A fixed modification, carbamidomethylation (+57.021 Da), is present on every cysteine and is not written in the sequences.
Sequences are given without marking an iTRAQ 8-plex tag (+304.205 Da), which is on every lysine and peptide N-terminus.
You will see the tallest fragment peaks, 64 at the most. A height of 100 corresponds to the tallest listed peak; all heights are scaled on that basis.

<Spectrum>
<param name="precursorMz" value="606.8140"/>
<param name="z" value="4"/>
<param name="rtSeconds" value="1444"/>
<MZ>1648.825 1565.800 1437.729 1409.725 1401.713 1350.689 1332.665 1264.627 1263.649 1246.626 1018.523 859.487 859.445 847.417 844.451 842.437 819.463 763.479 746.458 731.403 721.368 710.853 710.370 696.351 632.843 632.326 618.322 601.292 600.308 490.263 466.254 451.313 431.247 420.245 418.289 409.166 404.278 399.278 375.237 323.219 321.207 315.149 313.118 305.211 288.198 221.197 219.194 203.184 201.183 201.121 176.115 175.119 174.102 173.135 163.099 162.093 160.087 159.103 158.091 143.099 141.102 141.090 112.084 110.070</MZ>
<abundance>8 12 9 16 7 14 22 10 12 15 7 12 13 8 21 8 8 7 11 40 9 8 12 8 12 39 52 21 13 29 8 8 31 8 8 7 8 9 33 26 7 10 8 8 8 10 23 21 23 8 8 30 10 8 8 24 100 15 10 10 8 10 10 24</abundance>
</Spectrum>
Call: RREDSLSDSSQQLQDSLR
Estimated probability: 0.99
Next best: none found
Mods: only the fixed ones; Chemical formula: C90[13C]7H166N33[15N]O38; Mass error: -1.6 ppm; Share of listed intensity explained: 49%; Cleavages seen: 12 of 17; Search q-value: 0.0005; From protein: ELKS/Rab6-interacting/CAST family member 1 (Erc1, Q99MI1); Organism: Mus musculus; Stretches of unproven order: R1-E3, S5-D8
Fragment matches: 175.12 (y1), 288.20 (y2), 375.24 (y3), 490.26 (y4), 618.32 (y5), 731.40 (y6), 746.46 (b3), 431.25 (b4++), 1263.65 (b8), 632.33 (b8++), 1350.69 (b9), 1437.73 (b10), 1565.80 (b11), 847.42 (b12++), 158.09 (y1-NH3), 600.31 (y5-H2O), 601.29 (y5-NH3), 842.44 (y7-NH3), 844.45 (b4-NH3), 466.25 (b5-NH3++), 1246.63 (b8-NH3), 1332.67 (b9-H2O), 710.37 (b10-H2O++), 710.85 (b10-NH3++), 1409.73 (a10), 305.21 (cleaved tag)

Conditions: Organism of origin: Mus musculus. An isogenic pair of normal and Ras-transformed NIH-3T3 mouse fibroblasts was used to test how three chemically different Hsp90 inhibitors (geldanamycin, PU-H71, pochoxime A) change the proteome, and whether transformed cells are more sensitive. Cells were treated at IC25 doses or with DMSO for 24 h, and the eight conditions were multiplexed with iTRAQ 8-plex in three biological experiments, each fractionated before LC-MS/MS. Experimental condition: material: cultured fibroblast cells; time: 24 h treatment; medium: DMEM with 10% fetal bovine serum; mixed in run: normal NIH-3T3 and Ras-transformed NIH-3T3 cells treated with vehicle (DMSO), geldanamycin, PU-H71 or pochoxime A. Proteins were cut into peptides with trypsin. Recorded on TripleTOF 5600.